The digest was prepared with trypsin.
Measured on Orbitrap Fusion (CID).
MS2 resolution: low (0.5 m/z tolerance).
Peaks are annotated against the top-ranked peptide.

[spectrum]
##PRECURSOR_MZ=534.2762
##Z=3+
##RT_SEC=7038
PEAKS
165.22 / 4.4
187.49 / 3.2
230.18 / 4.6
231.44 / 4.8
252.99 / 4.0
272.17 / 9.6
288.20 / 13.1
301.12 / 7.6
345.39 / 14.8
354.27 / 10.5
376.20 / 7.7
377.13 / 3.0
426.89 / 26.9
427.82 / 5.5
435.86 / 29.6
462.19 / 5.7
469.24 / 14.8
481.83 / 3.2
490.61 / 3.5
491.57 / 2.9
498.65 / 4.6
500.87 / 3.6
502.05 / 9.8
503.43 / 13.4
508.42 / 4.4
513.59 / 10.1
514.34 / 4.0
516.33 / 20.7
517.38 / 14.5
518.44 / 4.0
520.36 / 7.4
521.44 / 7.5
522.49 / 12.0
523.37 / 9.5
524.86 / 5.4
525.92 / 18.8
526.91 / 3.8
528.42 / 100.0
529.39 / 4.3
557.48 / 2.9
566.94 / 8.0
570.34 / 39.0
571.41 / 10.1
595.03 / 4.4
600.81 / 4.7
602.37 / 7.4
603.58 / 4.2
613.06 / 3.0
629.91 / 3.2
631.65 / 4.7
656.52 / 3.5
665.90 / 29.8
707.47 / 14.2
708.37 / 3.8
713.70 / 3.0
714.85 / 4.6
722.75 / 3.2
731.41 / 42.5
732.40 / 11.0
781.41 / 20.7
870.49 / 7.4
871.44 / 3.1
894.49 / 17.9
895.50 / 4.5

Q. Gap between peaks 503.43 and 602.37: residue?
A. Difference 98.94, in line with valine (V) (residue mass 99.07).

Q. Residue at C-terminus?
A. Arginine, i.e. R.

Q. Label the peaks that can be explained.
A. 469.24 is y3; 570.34 is y4; 707.47 is y5; 354.27 is y5++; 870.49 is y6; 435.86 is y6++; 629.91 is y9++; 503.43 is b2; 602.37 is b3; 731.41 is b4; 894.49 is b5; 516.33 is b6++; 566.94 is b7++; 345.39 is y5-H2O++; 426.89 is y6-H2O++; 528.42 is parent-H2O+++; 571.41 is y4 M+1; 708.37 is y5 M+1; 732.40 is b4 M+1; 871.44 is y6 M+1; 895.50 is b5 M+1

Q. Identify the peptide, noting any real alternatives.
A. [+229.1629]-IC[+57.0215]VEYHTFFR
Confidence: confident
Other candidates: none

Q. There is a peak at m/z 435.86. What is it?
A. The ion observed at m/z 435.86 is y6++. It represents the last 6 residues (YHTFFR), charge 2+.